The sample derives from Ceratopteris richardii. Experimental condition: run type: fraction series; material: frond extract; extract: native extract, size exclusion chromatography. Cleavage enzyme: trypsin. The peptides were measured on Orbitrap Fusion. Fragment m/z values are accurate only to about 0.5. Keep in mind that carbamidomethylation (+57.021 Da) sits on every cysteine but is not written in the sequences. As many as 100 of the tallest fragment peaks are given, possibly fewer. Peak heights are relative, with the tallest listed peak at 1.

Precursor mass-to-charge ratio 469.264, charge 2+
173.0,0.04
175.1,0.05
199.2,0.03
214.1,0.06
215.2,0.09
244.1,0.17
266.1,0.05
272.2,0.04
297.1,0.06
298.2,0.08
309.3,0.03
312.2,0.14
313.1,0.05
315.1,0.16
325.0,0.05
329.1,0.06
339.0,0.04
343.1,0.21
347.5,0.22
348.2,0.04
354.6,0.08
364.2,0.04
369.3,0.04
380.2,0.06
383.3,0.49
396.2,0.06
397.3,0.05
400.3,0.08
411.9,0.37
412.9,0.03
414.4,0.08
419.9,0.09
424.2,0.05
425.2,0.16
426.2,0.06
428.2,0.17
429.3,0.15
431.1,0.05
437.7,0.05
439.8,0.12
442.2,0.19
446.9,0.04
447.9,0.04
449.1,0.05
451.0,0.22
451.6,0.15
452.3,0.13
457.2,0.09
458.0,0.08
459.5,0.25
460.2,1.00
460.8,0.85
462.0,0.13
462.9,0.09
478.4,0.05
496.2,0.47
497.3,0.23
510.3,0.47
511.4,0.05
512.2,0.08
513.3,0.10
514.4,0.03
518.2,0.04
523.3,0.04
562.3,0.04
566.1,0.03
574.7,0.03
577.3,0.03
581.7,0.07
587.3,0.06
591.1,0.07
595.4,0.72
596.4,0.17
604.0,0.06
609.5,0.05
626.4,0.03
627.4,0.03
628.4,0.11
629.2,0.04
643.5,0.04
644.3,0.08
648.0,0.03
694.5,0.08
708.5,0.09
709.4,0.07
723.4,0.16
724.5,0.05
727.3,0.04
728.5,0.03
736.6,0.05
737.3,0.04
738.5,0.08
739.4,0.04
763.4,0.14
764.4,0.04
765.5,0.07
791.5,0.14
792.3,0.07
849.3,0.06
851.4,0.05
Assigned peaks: y1 175.1, y2 312.2, y3 425.2, y4 496.2, y5 595.4, y6 694.5, y7 765.5, y7^2+ 383.3, b2 173.0, b3 244.1, b4 343.1, b5 442.2, b6 513.3, b7 626.4, b8 763.4, b5-H2O 424.2, a4 315.1, precursor-H2O^2+ 460.2, y3 13C 426.2, b6 13C 514.4, y5 13C 596.4, b8 13C 764.4
Sequences that fit: {"GDAVVAIHR": "weak, 50%", "GDAVVALHR": "weak, 50%"}
The sequence fits with Ile and with Leu.
Observed mass: 936.513 Da